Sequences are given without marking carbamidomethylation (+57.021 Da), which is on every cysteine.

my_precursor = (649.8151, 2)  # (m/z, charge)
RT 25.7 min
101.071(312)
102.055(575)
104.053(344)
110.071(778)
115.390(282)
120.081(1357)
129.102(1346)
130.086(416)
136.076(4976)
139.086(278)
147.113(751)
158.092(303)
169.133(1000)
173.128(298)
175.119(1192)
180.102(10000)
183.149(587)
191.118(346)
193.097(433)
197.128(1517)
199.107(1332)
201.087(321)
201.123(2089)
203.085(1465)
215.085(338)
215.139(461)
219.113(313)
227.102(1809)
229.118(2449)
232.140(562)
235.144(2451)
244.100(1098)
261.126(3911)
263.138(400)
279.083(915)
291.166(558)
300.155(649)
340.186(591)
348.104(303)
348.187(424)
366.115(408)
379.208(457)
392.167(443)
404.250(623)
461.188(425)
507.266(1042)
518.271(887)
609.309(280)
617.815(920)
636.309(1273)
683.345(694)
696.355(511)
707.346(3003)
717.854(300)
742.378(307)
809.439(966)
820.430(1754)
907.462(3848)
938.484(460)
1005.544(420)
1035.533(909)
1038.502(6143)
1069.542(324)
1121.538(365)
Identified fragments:
- 175.12: y1 +R
- 232.14: y2 +G
- 379.21: y3 +F
- 507.27: y4 +Q
- 636.31: y5 +E
- 707.35: y6 +A
- 820.43: y7 +L
- 907.46: y8 +S
- 1038.50: y9 +M
- 261.13: b2 +IM(ox)
- 392.17: b3 +M
- 158.09: y1-NH3
- 1121.54: y10-CH4SO
- 197.13: b2-CH4SO
- 461.19: b4-H2O
- 617.82: prec-CH4SO++
- 348.10: int. M(ox)MS-H2O
- 366.12: int. M(ox)MS
- 101.07: imm. Q
- 102.06: imm. E
- 104.05: imm. M
- 120.08: imm. F
Peptide: IM(ox)MSLAEQFGR
Est. probability: 99%
Modifications: oxidation on M2; Elemental formula: C55H91N15O17S2; Calculated monoisotopic mass: 1297.6159 Da; Mass error: -0.2 ppm; Share of listed intensity explained: 40%; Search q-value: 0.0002; Protein: thymidine phosphorylase (pdp, B5Y8P2); Position in protein: 220-230; Measured neutral mass: 1297.616 Da

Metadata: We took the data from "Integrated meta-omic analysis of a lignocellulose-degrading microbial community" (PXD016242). Conditions of this sample: organism: SEM1b microbial consortium (Ruminiclostridium thermocellum, Coprothermobacter proteolyticus, Methanothermobacter thermautotrophicus and others); material: cells from culture; medium: spruce cellulose medium; time: 13 h. Peptides were produced with trypsin as the protease. The measurements used Q Exactive as the mass spectrometer and HCD for fragmentation.